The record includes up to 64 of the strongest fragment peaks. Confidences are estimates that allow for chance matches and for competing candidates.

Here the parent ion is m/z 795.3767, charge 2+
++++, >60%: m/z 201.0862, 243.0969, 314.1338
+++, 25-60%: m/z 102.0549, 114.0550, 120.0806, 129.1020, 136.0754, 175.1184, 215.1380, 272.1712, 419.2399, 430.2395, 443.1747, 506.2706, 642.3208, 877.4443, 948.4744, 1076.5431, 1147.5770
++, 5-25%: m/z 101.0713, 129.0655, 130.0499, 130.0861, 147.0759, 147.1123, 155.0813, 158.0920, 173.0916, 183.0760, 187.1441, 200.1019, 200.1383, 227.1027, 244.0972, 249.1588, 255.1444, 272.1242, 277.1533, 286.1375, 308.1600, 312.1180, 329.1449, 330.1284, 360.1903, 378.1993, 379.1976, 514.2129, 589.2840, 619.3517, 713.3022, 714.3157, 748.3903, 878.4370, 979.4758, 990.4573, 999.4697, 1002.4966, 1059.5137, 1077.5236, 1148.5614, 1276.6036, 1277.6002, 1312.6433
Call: [Acetyl]-AEAEAQAEELSFPR (0.99)
Modifications: acetylation on the N-terminus
Elemental formula: C68H104N18O26
Theoretical neutral mass: 1588.7369 Da
Source protein: Pyruvate carboxylase, mitochondrial (PC, P11498)
Precursor neutral mass: 1588.739 Da
Order not fixed by the main ion series: none
Ions assigned:
m/z 101.0713: immonium Q
m/z 102.0549: immonium E
m/z 114.0550: b_1+
m/z 120.0806: immonium F
m/z 158.0920: y_1-NH3+
m/z 173.0916: internal EA-CO
m/z 175.1184: y_1+
m/z 183.0760: internal EA-H2O
m/z 200.1019: internal AQ
m/z 201.0862: internal EA
m/z 243.0969: b_2+
m/z 255.1444: y_2-NH3+
m/z 272.1242: internal AEA
m/z 272.1712: y_2+
m/z 286.1375: a_3+
m/z 312.1180: internal EAE-H2O
m/z 314.1338: b_3+
m/z 329.1449: internal EAQ
m/z 330.1284: internal EAE
m/z 419.2399: y_3+
m/z 443.1747: b_4+
m/z 506.2706: y_4+
m/z 514.2129: b_5+
m/z 619.3517: y_5+
m/z 713.3022: b_7+
m/z 748.3903: y_6+
m/z 877.4443: y_7+
m/z 948.4744: y_8+
m/z 1059.5137: y_9-NH3+
m/z 1076.5431: y_9+
m/z 1147.5770: y_10+
m/z 1276.6036: y_11+
m/z 1277.6002: y_11+ 13C

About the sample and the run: The sample was prepared from Homo sapiens. Recorded for this sample: run type: fraction series; material: post-mortem brain tissue; clinical group: dementia; fraction: ERLIC fraction 13. For digestion, trypsin was used. Which fragmentation method? HCD.